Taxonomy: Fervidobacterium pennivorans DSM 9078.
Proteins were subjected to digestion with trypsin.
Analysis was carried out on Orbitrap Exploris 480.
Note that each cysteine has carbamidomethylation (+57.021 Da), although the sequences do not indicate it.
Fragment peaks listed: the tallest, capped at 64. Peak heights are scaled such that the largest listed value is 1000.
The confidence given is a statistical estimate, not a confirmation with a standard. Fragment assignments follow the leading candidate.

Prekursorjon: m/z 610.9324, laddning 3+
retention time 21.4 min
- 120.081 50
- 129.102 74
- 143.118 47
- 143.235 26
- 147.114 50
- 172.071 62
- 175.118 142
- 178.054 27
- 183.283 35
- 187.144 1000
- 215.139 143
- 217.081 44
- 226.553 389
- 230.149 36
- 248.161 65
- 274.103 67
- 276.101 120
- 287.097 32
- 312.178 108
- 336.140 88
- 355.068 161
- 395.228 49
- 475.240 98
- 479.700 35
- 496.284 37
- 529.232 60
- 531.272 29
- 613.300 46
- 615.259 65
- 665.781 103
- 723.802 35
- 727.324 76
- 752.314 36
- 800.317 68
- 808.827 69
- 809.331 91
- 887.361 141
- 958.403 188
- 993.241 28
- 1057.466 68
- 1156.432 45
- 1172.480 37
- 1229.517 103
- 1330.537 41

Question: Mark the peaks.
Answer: 175.118 -> y_1 +R, 312.178 -> y_2 +H, 475.240 -> y_3 +Y, 727.324 -> y_5 +DH, 887.361 -> y_6 +C, 958.403 -> y_7 +A, 479.700 -> y_7(2+), 1057.466 -> y_8 +V, 529.232 -> y_8(2+), 1172.480 -> y_9 +D, 1229.517 -> y_10 +G, 615.259 -> y_10(2+), 665.781 -> y_11(2+) +T, 808.827 -> y_14(2+) +NGD, 215.139 -> b_2 +TL, 800.317 -> y_14-17(2+), 187.144 -> a_2, 172.071 -> NG internal, 217.081 -> DT internal, 274.103 -> GDT internal, 287.097 -> NGD internal, 809.331 -> y_14(2+) M+1

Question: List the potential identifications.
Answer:
1. TLNGDTGDVACDHYHR | 99%

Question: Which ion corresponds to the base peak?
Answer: Ion a_2 is the peak at m/z 187.144: the first 2 residues (TL), charge 1+, minus CO.